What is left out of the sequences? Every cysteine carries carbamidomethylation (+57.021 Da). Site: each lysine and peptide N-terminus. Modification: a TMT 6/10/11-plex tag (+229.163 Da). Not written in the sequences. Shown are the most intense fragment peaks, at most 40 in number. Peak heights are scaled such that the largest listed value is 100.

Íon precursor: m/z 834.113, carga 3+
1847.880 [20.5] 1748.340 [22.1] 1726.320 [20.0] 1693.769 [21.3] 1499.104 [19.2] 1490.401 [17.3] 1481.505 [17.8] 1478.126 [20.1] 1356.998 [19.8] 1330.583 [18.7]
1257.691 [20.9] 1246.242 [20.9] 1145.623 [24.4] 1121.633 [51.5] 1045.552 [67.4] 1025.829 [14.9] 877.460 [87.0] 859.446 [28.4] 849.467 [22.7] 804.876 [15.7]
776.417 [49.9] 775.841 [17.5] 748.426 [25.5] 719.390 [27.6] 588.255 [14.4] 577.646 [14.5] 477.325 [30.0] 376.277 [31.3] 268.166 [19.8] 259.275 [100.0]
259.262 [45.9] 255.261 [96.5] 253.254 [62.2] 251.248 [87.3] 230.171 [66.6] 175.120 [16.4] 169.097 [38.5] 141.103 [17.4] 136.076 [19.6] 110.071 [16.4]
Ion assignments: 376.277 [y1 +K], 477.325 [y2 +T], 719.390 [b5], 776.417 [b6 +G], 877.460 [b7 +T], 1045.552 [b9 +PA], 1257.691 [b11 +VI], 859.446 [b7-18], 849.467 [a7], 268.166 [internal PAV], 136.076 [Y immonium], 230.171 [tag ion]
First choice: SFGPTGTPAVIIDCGTGYTK
How sure: fairly high, 90%
Modified residues: only the fixed ones
Formula: C106[13C]8H180N24[15N]2O34S
Matched intensity: 35%
Backbone bonds with an ion: 7 of 19
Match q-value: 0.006
Protein match: Actin-related protein 3 (MGAL_10B075823, A0A8B6HDJ4)
Neutral mass: 2499.317 Da

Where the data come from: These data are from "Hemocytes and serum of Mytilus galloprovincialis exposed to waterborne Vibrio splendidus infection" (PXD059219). The sample was taken from Mytilus galloprovincialis. Sample conditions: run type: fraction series; material: hemocytes; tmt mix: 5 control and 5 Vibrio splendidus infected pools; fraction: high pH fraction 6. Digestion of the proteins employed trypsin. The experiment used LTQ Orbitrap Elite as its mass spectrometer.